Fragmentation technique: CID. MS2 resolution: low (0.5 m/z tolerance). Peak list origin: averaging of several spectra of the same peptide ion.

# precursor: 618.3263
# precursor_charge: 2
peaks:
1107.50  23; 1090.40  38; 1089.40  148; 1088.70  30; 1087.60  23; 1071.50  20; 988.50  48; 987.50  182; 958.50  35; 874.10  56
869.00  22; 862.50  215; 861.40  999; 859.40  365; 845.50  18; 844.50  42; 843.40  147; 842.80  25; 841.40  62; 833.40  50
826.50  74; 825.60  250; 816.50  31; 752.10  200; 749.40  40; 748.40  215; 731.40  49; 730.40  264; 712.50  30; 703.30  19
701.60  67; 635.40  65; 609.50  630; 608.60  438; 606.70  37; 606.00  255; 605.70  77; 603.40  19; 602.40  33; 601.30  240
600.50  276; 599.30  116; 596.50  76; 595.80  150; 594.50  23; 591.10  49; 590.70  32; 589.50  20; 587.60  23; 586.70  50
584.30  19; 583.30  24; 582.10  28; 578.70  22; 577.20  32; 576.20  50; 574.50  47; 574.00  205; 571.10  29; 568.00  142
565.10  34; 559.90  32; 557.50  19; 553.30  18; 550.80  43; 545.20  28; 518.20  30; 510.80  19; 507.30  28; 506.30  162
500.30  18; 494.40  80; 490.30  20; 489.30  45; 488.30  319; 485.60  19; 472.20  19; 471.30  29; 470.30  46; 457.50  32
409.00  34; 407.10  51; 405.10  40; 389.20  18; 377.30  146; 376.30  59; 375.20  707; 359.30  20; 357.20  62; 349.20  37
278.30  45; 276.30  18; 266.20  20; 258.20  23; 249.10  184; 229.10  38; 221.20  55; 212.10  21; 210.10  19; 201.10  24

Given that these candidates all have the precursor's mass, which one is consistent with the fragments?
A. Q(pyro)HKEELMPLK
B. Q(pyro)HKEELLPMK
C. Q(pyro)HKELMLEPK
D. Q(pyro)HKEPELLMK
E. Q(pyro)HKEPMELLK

B = Q(pyro)HKEELLPMK. Matching the b and y ions to the spectrum gives 14 for A, 17 for B, 10 for C, 13 for D and 11 for E.

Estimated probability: 0.99
Annotated peaks:
249.10  b_2
349.20  a_3
375.20  y_3
376.30  y_3 iso1
377.30  b_3
470.30  y_4-H2O
488.30  y_4
494.40  y_8++
506.30  b_4
507.30  b_4 iso1
609.50  precursor-H2O++
635.40  b_5
730.40  y_6
748.40  b_6
749.40  b_6 iso1
833.40  a_7
841.40  y_7-H2O
843.40  b_7-H2O
859.40  y_7
861.40  b_7
862.50  b_7 iso1
958.50  b_8
987.50  y_8
988.50  y_8 iso1
1071.50  b_9-H2O
1089.40  b_9
1090.40  b_9 iso1